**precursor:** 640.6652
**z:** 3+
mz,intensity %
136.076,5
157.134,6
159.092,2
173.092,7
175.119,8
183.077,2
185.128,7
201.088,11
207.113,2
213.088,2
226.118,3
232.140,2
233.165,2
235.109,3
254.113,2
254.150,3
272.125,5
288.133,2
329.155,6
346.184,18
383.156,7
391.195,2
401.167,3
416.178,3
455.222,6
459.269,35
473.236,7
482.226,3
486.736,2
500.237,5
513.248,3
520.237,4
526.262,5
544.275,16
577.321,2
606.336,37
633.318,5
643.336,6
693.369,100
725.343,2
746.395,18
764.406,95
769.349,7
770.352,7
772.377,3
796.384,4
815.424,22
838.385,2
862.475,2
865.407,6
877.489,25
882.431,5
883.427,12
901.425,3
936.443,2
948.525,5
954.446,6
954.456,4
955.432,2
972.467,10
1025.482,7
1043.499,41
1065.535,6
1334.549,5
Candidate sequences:
1. EAAEVKDASAALASFINGR 99%
PTMs: none | Monoisotopic mass: 1918.9749 Da | Precursor mass error: -0.6 ppm | Explained intensity: 74% | Cleavages seen: 14 of 18 | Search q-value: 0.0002 | Order not shown by the fragments: E1-A2, K6-S9
Fragment annotation: 175.119: y1, 232.140: y2, 346.184: y3, 459.269: y4, 606.336: y5, 693.369: y6, 764.406: y7, 877.489: y8, 948.525: y9, 201.088: b2, 272.125: b3, 401.167: b4, 500.237: b5, 901.425: b9, 972.467: b10, 486.736: b10 2+, 1043.499: b11, 329.155: y3-NH3, 746.395: y7-H2O, 183.077: b2-H2O, 254.113: b3-H2O, 383.156: b4-H2O, 482.226: b5-H2O, 725.343: b7-H2O, 796.384: b8-H2O, 954.456: b10-H2O, 955.432: b10-NH3, 513.248: b11-H2O 2+, 173.092: a2, 157.134: internal AL-CO, 185.128: internal AL, 207.113: internal SF-CO, 235.109: internal SF

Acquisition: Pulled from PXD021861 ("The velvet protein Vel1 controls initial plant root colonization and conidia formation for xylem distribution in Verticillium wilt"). Taxonomy: Verticillium dahliae JR2. The study characterises the four velvet proteins of the plant-pathogenic fungus Verticillium dahliae (Vel1, Vel2, Vel3, Vos1) in development, secondary metabolism and tomato infection. For the proteomics part, GFP-tagged velvet proteins were affinity-purified from vegetative mycelium with GFP-Trap beads and compared with free GFP and wild-type controls to find interaction partners. Sample conditions: strain: JR2; material: mycelium; medium: potato dextrose medium; time: 72 h growth; extract: GFP-Trap affinity pull-down. The proteins had been digested by trypsin. MS instrument: Q Exactive HF. Fragments with a clear isotope pattern were recalculated as singly charged ions.